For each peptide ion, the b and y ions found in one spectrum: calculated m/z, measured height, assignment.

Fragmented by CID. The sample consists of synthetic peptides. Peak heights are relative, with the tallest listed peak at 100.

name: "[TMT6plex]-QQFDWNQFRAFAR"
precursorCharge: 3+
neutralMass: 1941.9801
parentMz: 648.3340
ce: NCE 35
mz: [358.229, 384.219, 393.224, 448.248, 464.262, 486.287, 598.310, 620.363, 633.356, 729.357, 740.370, 748.383, 767.431, 775.889, 793.387, 849.423, 884.941, 895.490, 934.462]
int: [3, 1, 1, 2, 3, 3, 100, 4, 9, 2, 2, 39, 1, 2, 4, 7, 10, 7, 2]
label: ["b1", "y6^2", "y3", "y7^2", "y4", "b2", "y9^2", "y5", "b3", "y11^2", "b9^2", "b4", "y6", "b10^2", "y12^2", "b11^2", "b12^2", "y7", "b5"]

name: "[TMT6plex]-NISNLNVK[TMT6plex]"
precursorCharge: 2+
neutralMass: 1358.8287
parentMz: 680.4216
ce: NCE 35
mz: [344.213, 376.276, 408.761, 457.297, 475.344, 508.819, 544.329, 589.387, 658.372, 702.471, 771.456, 816.514, 885.499, 903.546, 984.568, 1016.630]
int: [86, 79, 4, 64, 51, 1, 24, 50, 53, 27, 39, 34, 47, 100, 56, 33]
label: ["b1", "y1", "y5^2", "b2", "y2", "y7^2", "b3", "y3", "b4", "y4", "b5", "y5", "b6", "y6", "b7", "y7"]

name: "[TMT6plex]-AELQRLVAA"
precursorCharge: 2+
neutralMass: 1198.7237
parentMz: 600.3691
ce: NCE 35
mz: [301.207, 414.250, 430.250, 450.269, 470.793, 520.327, 529.346, 543.334, 555.845, 657.404, 671.393, 770.488, 899.531, 940.578, 1039.646]
int: [12, 68, 44, 3, 41, 100, 18, 32, 94, 15, 18, 47, 29, 3, 9]
label: ["b1", "b5^2", "b2", "y8^2", "b6^2", "b7^2", "y5", "b3", "b8^2", "y6", "b4", "y7", "y8", "b6", "b7"]

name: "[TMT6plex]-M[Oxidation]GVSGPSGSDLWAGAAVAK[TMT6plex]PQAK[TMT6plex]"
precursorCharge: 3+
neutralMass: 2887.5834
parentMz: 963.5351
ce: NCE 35
mz: [376.276, 515.345, 533.295, 550.863, 600.397, 620.328, 635.916, 671.435, 672.424, 699.945, 735.464, 774.402, 828.503, 885.046, 918.455, 942.559, 1029.682, 1100.719, 1106.628, 1109.091, 1120.514, 1135.139, 1178.655, 1199.788, 1233.598, 1257.165, 1270.825, 1398.883]
int: [1, 1, 2, 1, 1, 2, 1, 1, 13, 2, 2, 1, 2, 2, 1, 100, 3, 4, 2, 12, 2, 2, 2, 2, 2, 3, 1, 1]
label: ["y1", "y5^2", "b3", "y6^2", "y7^2", "b4", "y8^2", "y9^2", "y4", "y10^2", "y11^2", "b6", "y12^2", "y13^2", "b8", "y14^2", "y5", "y6", "y18^2", "b19^2", "b10", "y19^2", "y20^2", "y7", "b11", "b22^2", "y8", "y10"]

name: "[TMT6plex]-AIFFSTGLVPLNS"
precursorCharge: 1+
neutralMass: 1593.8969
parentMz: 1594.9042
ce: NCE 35
mz: [561.360, 708.428, 795.460, 896.508, 953.529, 1066.613, 1165.682, 1375.819, 1489.862]
int: [6, 9, 7, 8, 27, 65, 100, 3, 4]
label: ["b3", "b4", "b5", "b6", "b7", "b8", "b9", "b11", "b12"]

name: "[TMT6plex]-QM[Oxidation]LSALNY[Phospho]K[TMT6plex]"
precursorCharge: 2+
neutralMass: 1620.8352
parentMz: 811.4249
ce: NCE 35
mz: [358.229, 376.276, 502.754, 505.264, 559.296, 618.348, 619.305, 705.380, 733.348, 776.417, 846.432, 889.501, 917.469, 1003.544, 1004.502, 1117.586, 1246.574, 1264.621]
int: [47, 37, 1, 30, 4, 40, 35, 40, 97, 30, 56, 34, 56, 20, 100, 45, 19, 28]
label: ["b1", "y1", "y6^2", "b2", "y7^2", "b3", "y2", "b4", "y3", "b5", "y4", "b6", "y5", "b7", "y6", "y7", "b8", "y8"]

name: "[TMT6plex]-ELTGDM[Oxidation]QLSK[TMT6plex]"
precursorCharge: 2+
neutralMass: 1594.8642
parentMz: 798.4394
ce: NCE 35
mz: [359.213, 376.276, 463.308, 472.297, 573.345, 576.392, 619.337, 630.366, 704.450, 745.393, 851.486, 892.428, 966.513, 1020.487, 1023.534, 1124.582, 1133.571, 1220.603, 1237.666]
int: [13, 18, 16, 15, 12, 9, 2, 6, 6, 100, 38, 3, 2, 6, 13, 11, 11, 8, 17]
label: ["b1", "y1", "y2", "b2", "b3", "y3", "y9^2", "b4", "y4", "b5", "y5", "b6", "y6", "b7", "y7", "y8", "b8", "b9", "y9"]

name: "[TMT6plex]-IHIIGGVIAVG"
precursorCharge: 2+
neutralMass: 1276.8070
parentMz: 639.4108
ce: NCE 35
mz: [343.254, 410.766, 460.300, 516.842, 552.361, 572.340, 593.397, 601.895, 685.424, 706.481, 763.503, 919.593, 935.567, 1032.677, 1103.714]
int: [3, 1, 11, 28, 100, 2, 4, 65, 1, 2, 1, 5, 3, 2, 2]
label: ["b1", "b6^2", "b7^2", "b8^2", "b9^2", "y7", "b3", "b10^2", "y8", "b4", "b5", "b7", "y10", "b8", "b9"]

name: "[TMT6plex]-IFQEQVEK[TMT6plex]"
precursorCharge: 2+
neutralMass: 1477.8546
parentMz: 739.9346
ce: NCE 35
mz: [343.254, 376.276, 490.323, 505.318, 568.811, 604.387, 618.381, 732.445, 747.424, 861.488, 875.482, 974.551, 989.547, 1103.593, 1136.615]
int: [46, 50, 33, 40, 2, 30, 39, 37, 28, 39, 35, 34, 34, 46, 100]
label: ["b1", "y1", "b2", "y2", "y7^2", "y3", "b3", "y4", "b4", "y5", "b5", "b6", "y6", "b7", "y7"]

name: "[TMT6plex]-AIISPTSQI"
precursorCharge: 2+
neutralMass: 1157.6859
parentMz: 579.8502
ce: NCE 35
mz: [260.160, 301.207, 347.193, 414.291, 448.240, 527.375, 545.293, 614.407, 632.325, 745.409, 812.508, 858.493, 899.540, 1027.599]
int: [11, 1, 8, 35, 3, 65, 42, 100, 36, 3, 48, 1, 41, 10]
label: ["y2", "b1", "y3", "b2", "y4", "b3", "y5", "b4", "y6", "y7", "b6", "y8", "b7", "b8"]

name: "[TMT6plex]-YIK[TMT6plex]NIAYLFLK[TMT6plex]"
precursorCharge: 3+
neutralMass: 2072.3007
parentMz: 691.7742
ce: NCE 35
mz: [376.276, 393.234, 432.291, 489.360, 506.318, 545.855, 581.373, 636.428, 662.905, 719.447, 749.512, 784.502, 792.981, 841.044, 849.523, 912.576, 977.618, 983.613, 1090.703, 1096.697, 1161.740, 1210.740, 1324.803, 1437.887]
int: [21, 6, 6, 66, 4, 41, 66, 52, 100, 79, 28, 11, 39, 14, 14, 29, 1, 25, 1, 2, 3, 2, 1, 1]
label: ["y1", "b1", "b3^2", "y2", "b2", "b5^2", "b6^2", "y3", "b7^2", "b8^2", "y4", "y9^2", "b9^2", "y10^2", "b10^2", "y5", "b4", "y6", "b5", "y7", "b6", "y8", "b7", "b8"]

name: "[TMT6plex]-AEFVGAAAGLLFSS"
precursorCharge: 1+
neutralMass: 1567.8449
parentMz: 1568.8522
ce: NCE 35
mz: [577.318, 676.387, 733.408, 804.445, 875.482, 946.520, 1003.541, 1116.625, 1229.709, 1376.778, 1463.810]
int: [21, 29, 33, 55, 66, 60, 74, 100, 94, 51, 28]
label: ["b3", "b4", "b5", "b6", "b7", "b8", "b9", "b10", "b11", "b12", "b13"]

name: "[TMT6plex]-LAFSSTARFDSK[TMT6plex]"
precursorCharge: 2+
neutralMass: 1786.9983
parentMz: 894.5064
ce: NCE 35
mz: [343.254, 376.276, 414.291, 463.308, 532.309, 561.360, 570.814, 578.335, 605.843, 614.330, 648.392, 663.356, 687.864, 706.872, 723.383, 725.403, 735.424, 836.472, 881.504, 907.509, 952.541, 1053.589, 1063.610, 1140.621, 1210.678, 1227.653, 1325.705, 1374.721, 1412.737, 1445.759]
int: [10, 5, 11, 72, 1, 12, 2, 4, 1, 5, 4, 43, 2, 5, 4, 7, 4, 4, 2, 3, 4, 4, 6, 7, 4, 14, 100, 10, 5, 18]
label: ["b1", "y1", "b2", "y2", "b8^2", "b3", "y8^2", "y3", "b9^2", "y9^2", "b4", "b10^2", "y10^2", "b11^2", "y11^2", "y4", "b5", "b6", "y5", "b7", "y6", "y7", "b8", "y8", "b9", "y9", "b10", "y10", "b11", "y11"]